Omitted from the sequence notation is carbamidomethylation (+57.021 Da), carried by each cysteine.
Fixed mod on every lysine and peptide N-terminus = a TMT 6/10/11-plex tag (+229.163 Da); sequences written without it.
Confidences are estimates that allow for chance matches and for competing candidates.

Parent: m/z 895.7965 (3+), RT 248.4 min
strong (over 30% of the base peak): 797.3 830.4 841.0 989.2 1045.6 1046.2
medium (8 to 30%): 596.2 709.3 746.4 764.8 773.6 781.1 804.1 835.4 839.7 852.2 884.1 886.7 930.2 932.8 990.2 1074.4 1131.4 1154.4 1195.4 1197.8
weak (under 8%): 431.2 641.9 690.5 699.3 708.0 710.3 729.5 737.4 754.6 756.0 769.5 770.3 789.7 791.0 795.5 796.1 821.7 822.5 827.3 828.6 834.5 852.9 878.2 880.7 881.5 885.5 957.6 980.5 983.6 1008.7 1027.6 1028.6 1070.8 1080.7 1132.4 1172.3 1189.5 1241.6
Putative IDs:
  LLEMNLMHAPQVADAILGNQMF [99%]
Mods: only the fixed ones | Formula: C116[13C]4H194N29[15N]O33S3 | Calculated monoisotopic mass: 2684.3691 Da | Precursor error: -0.5 ppm | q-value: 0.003 | Source protein: Clathrin heavy chain 1 (Cltc, P11442) | Species: Rattus norvegicus | Specificity: one end was not made by the enzyme | Stretches of unproven order: L2-N5, L6-Q11, D14-A15, G18-N19, M21-F22
Fragment matches:
m/z 596.2: y5
m/z 709.3: y6
m/z 710.3: y6 isotope
m/z 754.6: b11++
m/z 797.3: y15-H2O++ or b20+++
m/z 804.1: b12++
m/z 830.4: b5
m/z 839.7: b13++
m/z 932.8: b15++
m/z 989.2: b16++
m/z 1045.6: b17++
m/z 1074.4: b18++ or b7
m/z 1131.4: b19++
m/z 1172.3: y21++
m/z 1195.4: b20++

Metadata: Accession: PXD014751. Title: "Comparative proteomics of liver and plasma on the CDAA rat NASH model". The biological source of the sample is Rattus norvegicus. Experimental condition: strain: Han Wistar (RjHan:WI); time: 12 weeks on diet; diet: CDAA and CSAA animals mixed in one TMT plex. Cleavage enzyme: trypsin. MS2 spectra: CID, acquired on Orbitrap Fusion Lumos. Fragment m/z values are accurate only to about 0.5.